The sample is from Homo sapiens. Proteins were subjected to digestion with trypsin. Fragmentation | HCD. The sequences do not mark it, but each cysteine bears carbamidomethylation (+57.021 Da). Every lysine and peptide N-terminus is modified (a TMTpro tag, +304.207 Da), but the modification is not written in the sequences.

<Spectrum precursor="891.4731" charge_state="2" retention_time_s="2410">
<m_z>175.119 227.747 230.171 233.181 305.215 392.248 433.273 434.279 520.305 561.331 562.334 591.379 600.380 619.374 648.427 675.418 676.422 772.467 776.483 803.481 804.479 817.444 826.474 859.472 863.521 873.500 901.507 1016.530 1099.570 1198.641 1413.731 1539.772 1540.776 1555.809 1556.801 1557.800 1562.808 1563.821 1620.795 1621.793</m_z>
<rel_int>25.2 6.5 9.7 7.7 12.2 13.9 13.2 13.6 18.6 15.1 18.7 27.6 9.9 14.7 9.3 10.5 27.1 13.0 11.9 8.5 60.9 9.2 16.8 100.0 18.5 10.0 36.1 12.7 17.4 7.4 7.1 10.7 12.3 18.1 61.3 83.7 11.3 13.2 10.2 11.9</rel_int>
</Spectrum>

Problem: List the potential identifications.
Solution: SQVM(+15.99)DEATALQLR 99%

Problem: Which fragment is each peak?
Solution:
y_1	175.119
tag ion	305.215
b_1	392.248
b_2	520.305
a_3	591.379
y_5	600.380
b_3	619.374
y_7	772.467
prec-64^2	859.472
y_8	901.507
y_9	1016.530
y_10-64	1099.570
y_11-64	1198.641

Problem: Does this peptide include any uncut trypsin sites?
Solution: None.

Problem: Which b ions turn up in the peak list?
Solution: b1, b2 and b3.

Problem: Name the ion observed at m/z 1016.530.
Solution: mz=1016.530; ion=y_9; description=the last 9 residues (DEATALQLR), charge 1+

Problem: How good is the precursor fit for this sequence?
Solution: That is an error of +0.1 ppm, since the calculated m/z is 891.4730.